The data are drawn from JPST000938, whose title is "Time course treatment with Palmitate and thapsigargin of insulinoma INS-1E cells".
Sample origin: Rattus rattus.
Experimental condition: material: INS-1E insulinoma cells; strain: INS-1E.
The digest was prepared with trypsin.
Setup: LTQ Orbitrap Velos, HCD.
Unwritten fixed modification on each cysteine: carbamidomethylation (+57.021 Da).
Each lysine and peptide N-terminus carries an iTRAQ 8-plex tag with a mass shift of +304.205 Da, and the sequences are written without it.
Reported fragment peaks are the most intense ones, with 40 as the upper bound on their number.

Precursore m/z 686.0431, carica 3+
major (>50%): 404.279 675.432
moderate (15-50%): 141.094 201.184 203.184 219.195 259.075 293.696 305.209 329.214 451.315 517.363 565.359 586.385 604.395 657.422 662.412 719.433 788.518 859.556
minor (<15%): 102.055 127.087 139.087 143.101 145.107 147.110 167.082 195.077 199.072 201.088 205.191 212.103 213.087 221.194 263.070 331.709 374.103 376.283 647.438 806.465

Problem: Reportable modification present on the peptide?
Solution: Yes. Modification entry: oxidation on M8.

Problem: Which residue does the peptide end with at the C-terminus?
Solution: That is lysine (K).

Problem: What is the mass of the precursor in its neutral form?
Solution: 2055.107 Da, i.e. (m/z − 1.00728) × 3.

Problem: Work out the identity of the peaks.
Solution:
451.315 → y1 +K
565.359 → y2 +N
662.412 → y3 +P
331.709 → y3(2+)
719.433 → y4 +G
806.465 → y5 +S
404.279 → b1 +V
517.363 → b2 +I
604.395 → b3 +S
675.432 → b4 +A
788.518 → b5 +L
859.556 → b6 +A
586.385 → b3-H2O
657.422 → b4-H2O
376.283 → a1
647.438 → a4
201.088 → int. AE
212.103 → int. PN
263.070 → int. M(ox)D
102.055 → immonium E
305.209 → tag ion

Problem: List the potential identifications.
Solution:
  VISALAEM(ox)DSGPNK (confidence 99%)

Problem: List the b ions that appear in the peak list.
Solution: b1, b2, b3, b4, b5 and b6.

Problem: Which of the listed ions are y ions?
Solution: y1, y2, y3, y4 and y5.